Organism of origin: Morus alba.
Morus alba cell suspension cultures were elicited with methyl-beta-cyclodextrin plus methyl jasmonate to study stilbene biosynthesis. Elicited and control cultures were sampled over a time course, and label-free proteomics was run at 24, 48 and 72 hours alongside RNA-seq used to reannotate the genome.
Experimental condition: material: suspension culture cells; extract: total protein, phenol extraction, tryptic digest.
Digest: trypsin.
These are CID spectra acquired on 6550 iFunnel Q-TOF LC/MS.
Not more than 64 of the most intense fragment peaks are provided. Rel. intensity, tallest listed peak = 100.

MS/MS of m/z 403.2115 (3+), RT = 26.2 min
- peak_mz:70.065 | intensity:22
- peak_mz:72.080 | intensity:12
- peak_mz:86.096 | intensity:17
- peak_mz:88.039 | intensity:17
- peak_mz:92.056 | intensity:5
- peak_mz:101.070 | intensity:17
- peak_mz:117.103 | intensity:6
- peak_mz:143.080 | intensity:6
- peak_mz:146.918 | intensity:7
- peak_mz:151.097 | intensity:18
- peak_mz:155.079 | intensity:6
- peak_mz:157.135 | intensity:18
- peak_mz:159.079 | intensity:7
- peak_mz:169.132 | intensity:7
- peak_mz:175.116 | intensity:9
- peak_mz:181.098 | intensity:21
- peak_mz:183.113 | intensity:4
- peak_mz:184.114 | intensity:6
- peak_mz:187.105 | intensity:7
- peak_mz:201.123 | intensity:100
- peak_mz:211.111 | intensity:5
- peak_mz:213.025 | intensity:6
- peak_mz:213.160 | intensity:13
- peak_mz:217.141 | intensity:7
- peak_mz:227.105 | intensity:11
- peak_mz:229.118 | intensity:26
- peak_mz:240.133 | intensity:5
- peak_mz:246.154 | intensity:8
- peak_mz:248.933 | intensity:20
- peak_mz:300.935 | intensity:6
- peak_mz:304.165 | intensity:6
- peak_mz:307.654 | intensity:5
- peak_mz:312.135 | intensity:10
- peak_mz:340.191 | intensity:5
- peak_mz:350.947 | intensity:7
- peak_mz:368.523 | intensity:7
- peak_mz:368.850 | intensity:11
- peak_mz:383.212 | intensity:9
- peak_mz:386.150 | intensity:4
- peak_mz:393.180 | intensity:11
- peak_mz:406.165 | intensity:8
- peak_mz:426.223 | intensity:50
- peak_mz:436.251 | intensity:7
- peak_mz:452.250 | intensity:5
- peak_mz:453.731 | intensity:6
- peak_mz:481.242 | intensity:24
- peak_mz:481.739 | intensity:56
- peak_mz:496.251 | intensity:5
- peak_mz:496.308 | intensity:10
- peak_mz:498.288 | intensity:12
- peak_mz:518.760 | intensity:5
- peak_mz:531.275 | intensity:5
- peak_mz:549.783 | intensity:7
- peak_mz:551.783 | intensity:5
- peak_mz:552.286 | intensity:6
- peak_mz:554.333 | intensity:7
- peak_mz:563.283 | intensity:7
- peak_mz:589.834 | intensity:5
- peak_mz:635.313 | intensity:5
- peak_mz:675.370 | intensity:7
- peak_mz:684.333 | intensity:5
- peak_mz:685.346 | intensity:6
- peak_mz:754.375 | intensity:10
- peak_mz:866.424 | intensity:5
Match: DIQPEELHAR (confidence 0.90)
Modifications: none
Calculated monoisotopic mass: 1206.5993 Da
Precursor mass error: +11.1 ppm
Share of listed intensity explained: 51%
Bonds covered: 7 of 9
Interpreted peaks:
70.065	imm(P)
86.096	imm(L/I)
88.039	a1
101.070	imm(Q)
175.116	y1
201.123	a2
211.111	b2-H2O
229.118	b2
246.154	y2
304.165	y5-H2O^2
383.212	y3
426.223	y7^2
481.242	y8-H2O^2
481.739	b8^2
496.308	y4
754.375	y6